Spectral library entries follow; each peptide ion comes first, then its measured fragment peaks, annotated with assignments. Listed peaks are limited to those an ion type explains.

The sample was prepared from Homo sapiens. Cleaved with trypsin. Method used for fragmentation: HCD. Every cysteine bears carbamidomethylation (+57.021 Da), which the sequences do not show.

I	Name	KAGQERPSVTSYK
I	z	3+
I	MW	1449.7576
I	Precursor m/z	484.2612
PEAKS
129.103: 100% y1-18
130.087: 40% y1-17
136.076: 65% Imm-Y
147.113: 48% y1
182.129: 6% b2-18
183.113: 17% b2-17
200.140: 9% b2
310.177: 20% y2
397.211: 8% y3
498.257: 8% y4
626.320: 7% y11^2+
661.839: 16% y12^2+
781.412: 10% y7
Probability: 99%

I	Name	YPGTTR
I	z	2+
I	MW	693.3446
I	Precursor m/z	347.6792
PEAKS
127.087: 1% PG-28 internal
136.076: 56% Imm-Y
155.081: 3% PG internal
158.092: 1% y1-17
175.119: 6% y1
233.128: 9% a2
257.142: 11% y5-18^2+
259.139: 3% y2-17
261.123: 4% b2
266.148: 100% y5^2+
276.165: 3% y2
339.166: 1% prec-17^2+
377.214: 11% y3
416.223: 5% y4-18
417.212: 3% y4-17
434.235: 83% y4
513.277: 1% y5-18
514.264: 3% y5-17
531.288: 64% y5
Probability: 99%